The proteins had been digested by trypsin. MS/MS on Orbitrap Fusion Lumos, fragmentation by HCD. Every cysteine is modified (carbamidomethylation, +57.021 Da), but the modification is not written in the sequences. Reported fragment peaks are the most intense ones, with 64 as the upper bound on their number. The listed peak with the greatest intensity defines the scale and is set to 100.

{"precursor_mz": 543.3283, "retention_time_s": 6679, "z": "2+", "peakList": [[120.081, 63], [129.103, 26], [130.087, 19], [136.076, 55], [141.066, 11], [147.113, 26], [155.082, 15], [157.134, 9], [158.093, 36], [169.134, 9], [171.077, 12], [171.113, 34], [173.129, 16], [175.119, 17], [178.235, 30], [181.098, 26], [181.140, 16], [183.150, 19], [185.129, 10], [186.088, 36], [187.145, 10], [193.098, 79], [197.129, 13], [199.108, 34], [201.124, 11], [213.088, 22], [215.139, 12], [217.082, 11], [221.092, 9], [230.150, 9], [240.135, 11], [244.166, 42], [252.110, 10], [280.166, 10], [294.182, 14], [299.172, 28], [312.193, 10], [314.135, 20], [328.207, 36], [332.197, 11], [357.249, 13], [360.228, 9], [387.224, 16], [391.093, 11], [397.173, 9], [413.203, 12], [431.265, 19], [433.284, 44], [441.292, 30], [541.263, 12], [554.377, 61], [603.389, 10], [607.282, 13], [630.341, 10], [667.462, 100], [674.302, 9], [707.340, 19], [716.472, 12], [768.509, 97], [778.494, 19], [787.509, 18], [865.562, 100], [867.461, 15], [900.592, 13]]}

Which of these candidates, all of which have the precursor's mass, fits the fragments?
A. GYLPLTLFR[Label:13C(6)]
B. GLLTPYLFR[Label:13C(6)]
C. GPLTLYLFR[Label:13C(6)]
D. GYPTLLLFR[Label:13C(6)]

Choose D, GYPTLLLFR[Label:13C(6)]. Matching b and y ions: 6 for A, 4 for B, 4 for C and 9 for D.

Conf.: confident
Annotation: imm(F) 120.08, imm(Y) 136.08, PT-28 internal 171.11, PT-18 internal 181.10, y1 181.14, TL-28 internal 187.15, a2 193.10, TL-18 internal 197.13, PT internal 199.11, TL internal 215.14, b2 221.09, PTL-18 internal 294.18, PTL internal 312.19, y2 328.21, y7^2 433.28, y3 441.29, y4 554.38, y5 667.46, y6 768.51, y7 865.56